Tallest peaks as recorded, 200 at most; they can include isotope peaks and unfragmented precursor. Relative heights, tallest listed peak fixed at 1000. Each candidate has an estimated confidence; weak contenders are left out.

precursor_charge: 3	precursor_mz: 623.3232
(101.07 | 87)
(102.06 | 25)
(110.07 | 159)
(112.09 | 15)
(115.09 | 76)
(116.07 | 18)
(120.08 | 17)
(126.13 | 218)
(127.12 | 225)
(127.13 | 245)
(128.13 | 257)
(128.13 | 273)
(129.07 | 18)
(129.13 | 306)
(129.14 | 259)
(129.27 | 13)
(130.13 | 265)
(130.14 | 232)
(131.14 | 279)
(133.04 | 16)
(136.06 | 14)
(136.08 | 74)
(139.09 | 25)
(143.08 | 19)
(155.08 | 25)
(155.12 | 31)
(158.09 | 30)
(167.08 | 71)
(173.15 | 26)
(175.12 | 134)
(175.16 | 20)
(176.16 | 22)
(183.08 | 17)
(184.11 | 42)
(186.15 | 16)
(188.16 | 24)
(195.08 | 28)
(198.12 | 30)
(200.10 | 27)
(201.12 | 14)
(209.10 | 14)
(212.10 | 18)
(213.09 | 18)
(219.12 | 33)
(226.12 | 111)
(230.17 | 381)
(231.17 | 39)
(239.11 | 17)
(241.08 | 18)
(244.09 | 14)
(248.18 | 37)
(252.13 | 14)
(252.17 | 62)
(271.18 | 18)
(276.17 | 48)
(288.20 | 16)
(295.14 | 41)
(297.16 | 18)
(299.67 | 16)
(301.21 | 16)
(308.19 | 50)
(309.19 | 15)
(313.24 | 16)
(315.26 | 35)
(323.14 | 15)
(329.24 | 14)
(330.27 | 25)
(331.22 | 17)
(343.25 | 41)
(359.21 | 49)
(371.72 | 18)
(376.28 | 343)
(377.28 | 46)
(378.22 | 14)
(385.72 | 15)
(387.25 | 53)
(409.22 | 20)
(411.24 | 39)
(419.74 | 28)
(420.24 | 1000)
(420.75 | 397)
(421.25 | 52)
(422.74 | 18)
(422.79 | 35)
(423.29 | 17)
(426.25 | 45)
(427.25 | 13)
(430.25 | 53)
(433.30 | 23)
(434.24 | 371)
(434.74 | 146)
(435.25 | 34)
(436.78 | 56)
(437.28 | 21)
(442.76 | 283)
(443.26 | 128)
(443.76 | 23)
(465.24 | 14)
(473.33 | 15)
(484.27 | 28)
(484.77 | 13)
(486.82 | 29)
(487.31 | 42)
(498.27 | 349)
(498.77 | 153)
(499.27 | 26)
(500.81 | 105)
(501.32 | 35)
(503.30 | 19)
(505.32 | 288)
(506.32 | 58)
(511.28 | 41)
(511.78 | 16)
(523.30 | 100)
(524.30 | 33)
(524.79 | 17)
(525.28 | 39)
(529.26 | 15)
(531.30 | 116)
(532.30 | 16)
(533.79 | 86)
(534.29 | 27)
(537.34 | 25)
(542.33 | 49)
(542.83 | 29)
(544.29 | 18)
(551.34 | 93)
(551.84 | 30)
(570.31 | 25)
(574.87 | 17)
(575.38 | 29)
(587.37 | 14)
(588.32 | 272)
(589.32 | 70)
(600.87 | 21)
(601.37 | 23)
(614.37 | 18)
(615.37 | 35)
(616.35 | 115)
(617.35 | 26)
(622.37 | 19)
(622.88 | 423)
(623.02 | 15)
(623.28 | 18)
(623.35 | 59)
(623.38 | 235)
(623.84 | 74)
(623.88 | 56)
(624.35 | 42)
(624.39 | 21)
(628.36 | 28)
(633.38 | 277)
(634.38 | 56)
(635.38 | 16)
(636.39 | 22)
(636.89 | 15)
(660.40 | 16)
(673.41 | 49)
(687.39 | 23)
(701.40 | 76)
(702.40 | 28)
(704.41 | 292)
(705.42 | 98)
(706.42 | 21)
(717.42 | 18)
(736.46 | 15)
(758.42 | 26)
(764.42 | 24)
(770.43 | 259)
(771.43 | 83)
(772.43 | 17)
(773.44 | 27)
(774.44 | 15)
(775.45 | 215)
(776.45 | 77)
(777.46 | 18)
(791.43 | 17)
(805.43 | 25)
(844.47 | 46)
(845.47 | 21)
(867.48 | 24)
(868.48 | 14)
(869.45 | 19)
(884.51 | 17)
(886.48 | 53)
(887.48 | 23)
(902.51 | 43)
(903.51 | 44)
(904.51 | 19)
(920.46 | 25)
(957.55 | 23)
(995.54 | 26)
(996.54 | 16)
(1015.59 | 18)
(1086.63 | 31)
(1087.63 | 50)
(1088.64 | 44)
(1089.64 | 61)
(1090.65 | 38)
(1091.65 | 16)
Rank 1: (+229.16)-EATGLS(+79.97)PQAAQEK(+229.16) [99%]
Formula: C71[13C]8H133N18[15N]2O29P | Bond coverage: 11 of 12 | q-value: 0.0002 | Source protein: Zinc finger protein with KRAB and SCAN domains 1 (Zkscan1, Q4KLI1) | Position in protein: 8-20 | Measured neutral mass: 1866.948 Da | Order not shown by the fragments: S6-P7
Explained peaks:
* 101.07 = imm Q
* 102.06 = imm E
* 126.13 = tag reporter
* 127.12 = tag reporter
* 127.13 = tag reporter
* 128.13 = tag reporter
* 128.13 = tag reporter
* 129.13 = tag reporter
* 129.14 = tag reporter
* 130.13 = tag reporter
* 130.14 = tag reporter
* 131.14 = tag reporter
* 230.17 = cleaved tag
* 231.17 = cleaved tag iso1
* 297.16 = internal PQA
* 308.19 = y3-18^2
* 331.22 = a1
* 359.21 = b1
* 376.28 = y1
* 377.28 = y1 iso1
* 430.25 = b2
* 487.31 = y2-18
* 503.30 = a3
* 505.32 = y2
* 506.32 = y2 iso1
* 531.30 = b3
* 532.30 = b3 iso1
* 570.31 = b4-18
* 588.32 = b4
* 589.32 = b4 iso1
* 615.37 = y3-18
* 616.35 = y3-17
* 617.35 = y3-17 iso1
* 633.38 = y3
* 634.38 = y3 iso1
* 635.38 = y3 iso2
* 673.41 = a5
* 687.39 = y4-17
* 701.40 = b5
* 702.40 = b5 iso1
* 704.41 = y4
* 705.42 = y4 iso1
* 706.42 = y4 iso2
* 758.42 = y5-17
* 770.43 = b6-98
* 771.43 = b6-98 iso1
* 772.43 = b6-98 iso2
* 775.45 = y5
* 776.45 = y5 iso1
* 777.46 = y5 iso2
* 867.48 = b7-98
* 868.48 = b7-98 iso1
* 886.48 = y6-17
* 887.48 = y6-17 iso1
* 903.51 = y6
* 904.51 = y6 iso1
* 995.54 = b8-98
* 996.54 = b8-98 iso1

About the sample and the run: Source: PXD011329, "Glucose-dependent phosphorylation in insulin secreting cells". The sample derives from Rattus norvegicus. Conditions of this sample: strain: INS-1E; material: cell lysate; medium: Krebs-Ringer bicarbonate HEPES buffer; extract: TiO2 phosphopeptide-enriched; multiplexed conditions: high glucose 16.7 mM and low glucose 2.5 mM at 5, 30 and 60 min. Proteolysis was carried out with trypsin. Instrument used: LTQ Orbitrap Elite.